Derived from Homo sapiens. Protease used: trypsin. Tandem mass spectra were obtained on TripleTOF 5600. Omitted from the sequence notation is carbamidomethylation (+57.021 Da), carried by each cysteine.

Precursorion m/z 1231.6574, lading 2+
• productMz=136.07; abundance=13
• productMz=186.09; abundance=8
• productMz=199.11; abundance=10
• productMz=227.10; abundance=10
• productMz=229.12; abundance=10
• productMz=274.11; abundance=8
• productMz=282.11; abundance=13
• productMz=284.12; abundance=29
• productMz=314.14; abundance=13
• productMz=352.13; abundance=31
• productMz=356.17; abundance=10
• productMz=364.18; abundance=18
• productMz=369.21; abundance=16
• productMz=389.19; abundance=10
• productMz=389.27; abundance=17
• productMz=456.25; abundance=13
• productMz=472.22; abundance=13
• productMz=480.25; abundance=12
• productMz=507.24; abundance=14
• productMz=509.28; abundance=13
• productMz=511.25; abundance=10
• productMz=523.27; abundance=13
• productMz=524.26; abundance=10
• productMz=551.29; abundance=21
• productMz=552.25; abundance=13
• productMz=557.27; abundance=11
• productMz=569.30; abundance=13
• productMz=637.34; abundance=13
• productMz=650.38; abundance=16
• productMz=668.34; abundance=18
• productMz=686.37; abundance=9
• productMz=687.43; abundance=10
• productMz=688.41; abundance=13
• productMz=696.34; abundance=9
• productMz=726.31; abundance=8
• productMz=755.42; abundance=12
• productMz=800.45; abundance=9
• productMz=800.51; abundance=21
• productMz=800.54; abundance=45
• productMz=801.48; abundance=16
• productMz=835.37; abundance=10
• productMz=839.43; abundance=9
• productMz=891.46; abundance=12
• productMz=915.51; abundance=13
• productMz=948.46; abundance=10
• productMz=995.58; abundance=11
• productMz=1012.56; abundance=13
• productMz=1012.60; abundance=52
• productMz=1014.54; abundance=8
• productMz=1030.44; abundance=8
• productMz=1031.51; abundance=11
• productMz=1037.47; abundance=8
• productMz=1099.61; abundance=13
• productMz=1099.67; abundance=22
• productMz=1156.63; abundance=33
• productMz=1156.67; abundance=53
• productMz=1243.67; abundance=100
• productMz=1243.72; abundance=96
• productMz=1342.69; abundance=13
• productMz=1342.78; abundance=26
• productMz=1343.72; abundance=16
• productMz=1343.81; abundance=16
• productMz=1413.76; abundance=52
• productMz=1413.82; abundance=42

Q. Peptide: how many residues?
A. It has 24 residues.

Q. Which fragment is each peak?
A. 687.43: y6; 800.51: y7; 915.51: y8; 1012.56: y9; 1099.61: y10; 1156.63: y11; 1243.67: y12; 1413.76: y14; 352.13: b3; 552.25: b5; 835.37: b8; 948.46: b9; 284.12: PEG internal; 511.25: PDLAN internal

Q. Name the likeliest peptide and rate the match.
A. GMYLSPEGLTAVSGSPDLANLTLR 0.99

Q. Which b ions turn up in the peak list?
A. b3, b5, b8 and b9.

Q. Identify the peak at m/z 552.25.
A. mz=552.25; ion=b5; description=the first 5 residues (GMYLS), charge 1+

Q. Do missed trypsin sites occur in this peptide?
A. Missed sites: 0.